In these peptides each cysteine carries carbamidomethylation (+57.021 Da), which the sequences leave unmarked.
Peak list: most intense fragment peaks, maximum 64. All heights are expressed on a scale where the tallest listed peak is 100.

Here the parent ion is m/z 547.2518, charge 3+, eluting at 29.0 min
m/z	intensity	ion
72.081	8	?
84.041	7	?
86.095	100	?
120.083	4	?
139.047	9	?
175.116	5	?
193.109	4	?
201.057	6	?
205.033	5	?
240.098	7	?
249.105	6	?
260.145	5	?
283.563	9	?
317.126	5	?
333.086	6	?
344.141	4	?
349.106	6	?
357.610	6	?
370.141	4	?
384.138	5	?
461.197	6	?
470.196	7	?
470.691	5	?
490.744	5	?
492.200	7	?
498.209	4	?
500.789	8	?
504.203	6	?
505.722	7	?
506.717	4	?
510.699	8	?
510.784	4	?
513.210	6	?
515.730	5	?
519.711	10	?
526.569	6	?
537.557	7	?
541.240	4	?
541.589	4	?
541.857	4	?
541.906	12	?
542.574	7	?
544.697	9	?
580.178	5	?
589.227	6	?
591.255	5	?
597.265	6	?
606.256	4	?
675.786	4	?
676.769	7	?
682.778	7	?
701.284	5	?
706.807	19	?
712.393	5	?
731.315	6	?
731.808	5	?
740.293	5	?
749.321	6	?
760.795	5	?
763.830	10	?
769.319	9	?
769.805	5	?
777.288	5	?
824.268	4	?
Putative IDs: not identified
Observed mass: 1638.734 Da

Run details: The sample was taken from Haloferax mediterranei ATCC 33500. Recorded for this sample: strain: R-4 (ATCC 33500); material: membrane fraction (detergent micelles); genotype: wild type; treatment: anaerobic with 50 mM nitrate (denitrifying); time: 6 days anaerobic incubation; medium: 20% salt water with 0.5% yeast extract; extract: Triton X-100 solubilised membrane proteins; method: reversed-phase peptide LC, positive ESI QTOF, Auto MS/MS. The protease used was trypsin. MS/MS fragmentation: CID.